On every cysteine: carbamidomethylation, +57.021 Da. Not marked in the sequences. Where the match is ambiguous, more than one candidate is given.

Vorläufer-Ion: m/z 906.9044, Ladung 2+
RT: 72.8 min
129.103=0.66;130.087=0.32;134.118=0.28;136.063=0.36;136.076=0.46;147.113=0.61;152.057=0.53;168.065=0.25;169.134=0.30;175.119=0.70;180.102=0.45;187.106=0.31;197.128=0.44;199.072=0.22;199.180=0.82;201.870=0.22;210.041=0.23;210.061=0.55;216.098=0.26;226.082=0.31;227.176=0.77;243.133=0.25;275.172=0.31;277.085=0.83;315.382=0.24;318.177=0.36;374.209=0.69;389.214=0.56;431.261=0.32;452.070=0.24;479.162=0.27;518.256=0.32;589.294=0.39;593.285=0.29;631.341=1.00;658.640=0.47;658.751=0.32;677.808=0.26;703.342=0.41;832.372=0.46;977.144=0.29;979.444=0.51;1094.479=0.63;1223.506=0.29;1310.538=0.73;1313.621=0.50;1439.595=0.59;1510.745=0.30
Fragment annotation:
mz,ion
147.113,y(1)
275.172,y(2)
389.214,y(3)
518.256,y(4)
589.294,y(5)
703.342,y(6)
832.372,y(7)
979.444,y(8)
1094.479,y(9)
1223.506,y(10)
1310.538,y(11)
1439.595,y(12)
227.176,b(2)
374.209,b(3)
129.103,y(1)-H2O
130.087,y(1)-NH3
199.180,a(2)
277.085,int(M(+15.99)E)
Match: ILM(+15.99)ESEDFENAENQK
Probability: 99%
Also possible: -
Modified residues: oxidation on M3 | Formula: C75H117N19O31S | Precursor mass error: +3.2 ppm | Share of listed intensity explained: 47% | Backbone bonds with an ion: 13 of 14 | From protein: Serpentine Receptor, class R (srr-4, H2KYR4) | Residues: 327-341 | Protein's organism: Caenorhabditis elegans | Measured neutral mass: 1811.794 Da

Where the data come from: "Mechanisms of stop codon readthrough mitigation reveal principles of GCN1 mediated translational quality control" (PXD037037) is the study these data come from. The study covers Caenorhabditis elegans and Homo sapiens. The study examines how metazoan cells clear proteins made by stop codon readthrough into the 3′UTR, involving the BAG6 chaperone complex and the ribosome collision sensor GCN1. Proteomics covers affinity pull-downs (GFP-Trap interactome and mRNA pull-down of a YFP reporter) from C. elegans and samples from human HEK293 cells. Protease used: trypsin. MS instrument: Q Exactive HF | fragmentation: HCD.